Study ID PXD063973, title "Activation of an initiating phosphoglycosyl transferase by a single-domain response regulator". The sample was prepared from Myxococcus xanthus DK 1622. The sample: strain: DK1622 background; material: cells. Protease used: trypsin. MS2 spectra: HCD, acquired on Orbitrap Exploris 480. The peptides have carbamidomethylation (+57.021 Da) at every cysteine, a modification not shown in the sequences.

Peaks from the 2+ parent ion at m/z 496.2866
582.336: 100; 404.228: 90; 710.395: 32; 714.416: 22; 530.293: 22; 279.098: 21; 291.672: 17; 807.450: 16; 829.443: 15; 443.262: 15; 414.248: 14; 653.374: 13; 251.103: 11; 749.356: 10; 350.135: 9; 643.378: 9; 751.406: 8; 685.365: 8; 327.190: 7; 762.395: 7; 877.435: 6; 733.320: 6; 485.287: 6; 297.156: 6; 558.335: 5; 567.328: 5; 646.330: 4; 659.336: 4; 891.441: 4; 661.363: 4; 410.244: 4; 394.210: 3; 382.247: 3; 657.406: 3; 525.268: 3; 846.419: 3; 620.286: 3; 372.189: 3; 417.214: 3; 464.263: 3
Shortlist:
- LAPGAPAPAAR (confidence 0.99)
Chemical formula: C44H74N14O12
Precursor mass error: -2.4 ppm
Share of listed intensity explained: 59%
Backbone bonds with an ion: 6 of 10
Protein: 3-methyl-2-oxobutanoate hydroxymethyltransferase (panB, Q1DAN9)
Location: 274-284
Taxon: Myxococcus xanthus
Neutral mass: 990.559 Da
Fragment assignments: 291.672: y6^2; 297.156: APGA internal; 327.190: y7^2; 382.247: a5; 394.210: PGAPA internal; 404.228: y9^2; 410.244: b5; 414.248: y4; 485.287: y5; 582.336: y6; 653.374: y7; 710.395: y8; 807.450: y9
Another precursor seems to contribute: YDAISPQAK, 2+, precursor 496.76. Ions: 279.098: b2; 350.135: b3; 443.262: y4; 530.293: y5; 643.378: y6; 714.416: y7; 829.443: y8